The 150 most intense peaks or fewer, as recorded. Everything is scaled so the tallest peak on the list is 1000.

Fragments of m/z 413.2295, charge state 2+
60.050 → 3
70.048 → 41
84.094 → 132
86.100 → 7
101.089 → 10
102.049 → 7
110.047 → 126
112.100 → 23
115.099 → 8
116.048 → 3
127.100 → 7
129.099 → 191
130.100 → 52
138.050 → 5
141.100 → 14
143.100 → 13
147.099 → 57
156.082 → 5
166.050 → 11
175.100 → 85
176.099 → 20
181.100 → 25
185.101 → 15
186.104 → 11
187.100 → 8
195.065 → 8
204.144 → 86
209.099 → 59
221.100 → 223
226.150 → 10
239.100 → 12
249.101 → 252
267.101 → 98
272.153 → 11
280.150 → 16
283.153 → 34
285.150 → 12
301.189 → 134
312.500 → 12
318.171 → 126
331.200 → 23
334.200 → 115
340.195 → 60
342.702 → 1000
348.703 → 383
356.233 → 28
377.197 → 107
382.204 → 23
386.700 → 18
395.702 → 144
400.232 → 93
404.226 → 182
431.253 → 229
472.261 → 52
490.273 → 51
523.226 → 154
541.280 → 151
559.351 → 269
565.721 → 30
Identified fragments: {"318.171": "y3 +NGK", "431.253": "y4 +L", "559.351": "y5 +K", "340.195": "y6-NH3++", "249.101": "b2-H2O", "377.197": "b3-H2O", "490.273": "b4-H2O", "404.226": "precursor-H2O++"}
Leading candidate: EHKLNGK
Chance of being right: 90%
Mods: none | Matched intensity: 25% | Cleavages seen: 3 of 6 | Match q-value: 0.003 | Organism: Homo sapiens | Order taken from the database: E1-H2, N5-K7

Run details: The material is from Homo sapiens. Sample details: material: skin tissue, formalin-fixed paraffin-embedded, laser-capture microdissected; clinical group: cutaneous squamous cell carcinoma tumor. Proteolytic enzyme: trypsin. MS instrument: LTQ Orbitrap.